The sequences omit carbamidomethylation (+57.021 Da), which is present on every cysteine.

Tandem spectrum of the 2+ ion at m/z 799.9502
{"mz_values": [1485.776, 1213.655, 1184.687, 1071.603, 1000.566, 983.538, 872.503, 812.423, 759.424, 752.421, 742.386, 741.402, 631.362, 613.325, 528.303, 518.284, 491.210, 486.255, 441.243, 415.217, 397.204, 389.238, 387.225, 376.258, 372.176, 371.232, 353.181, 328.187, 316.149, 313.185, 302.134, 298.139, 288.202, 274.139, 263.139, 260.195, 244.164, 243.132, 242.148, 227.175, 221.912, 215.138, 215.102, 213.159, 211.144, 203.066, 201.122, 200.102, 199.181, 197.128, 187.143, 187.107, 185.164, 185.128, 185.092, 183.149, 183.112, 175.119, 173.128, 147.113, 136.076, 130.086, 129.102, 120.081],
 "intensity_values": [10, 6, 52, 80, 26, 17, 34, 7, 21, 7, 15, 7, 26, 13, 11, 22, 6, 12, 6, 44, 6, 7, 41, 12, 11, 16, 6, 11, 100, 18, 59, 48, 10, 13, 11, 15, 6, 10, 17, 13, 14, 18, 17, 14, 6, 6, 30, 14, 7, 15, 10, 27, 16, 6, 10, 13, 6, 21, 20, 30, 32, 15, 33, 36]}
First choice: ISDVLAQLQLEEIK - 0.99
Chemical formula: C71H123N17O24
Monoisotopic mass: 1597.8927 Da
Precursor error: -4.3 ppm
Bond coverage: 12 of 13
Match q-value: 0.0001
Protein: Coiled-coil domain-containing protein 15 (Ccdc15, Q8C9M2)
Residues: 691-704
Organism: Mus musculus
Peak annotations:
y1	147.113
y2	260.195
y3	389.238
y4	518.284
y5	631.362
y6	759.424
y7	872.503
y8	1000.566
y9	1071.603
y10	1184.687
b2	201.122
b3	316.149
b4	415.217
b5	528.303
y1-H2O	129.102
y1-NH3	130.086
y3-H2O	371.232
y6-NH3	742.386
y8-NH3	983.538
b2-H2O	183.112
b3-H2O	298.139
b4-H2O	397.204
a2	173.128
a4	387.225
LA internal	185.128
VL-CO internal	185.164
DV-CO internal	187.107
AQ internal	200.102
SD internal	203.066
VL internal	213.159
DV internal	215.102
LE-CO internal	215.138
QL internal	242.148
LE internal	243.132
SDV internal	302.134
LAQ internal	313.185
DVL internal	328.187
LEE internal	372.176
AQLQ internal	441.243

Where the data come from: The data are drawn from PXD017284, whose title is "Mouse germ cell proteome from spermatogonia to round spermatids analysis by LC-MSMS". Source organism: Mus musculus. Sample details: material: male germ cells; fraction: fraction 3. Enzymatic digestion was performed using trypsin. Which instrument and fragmentation? Q Exactive HF and HCD.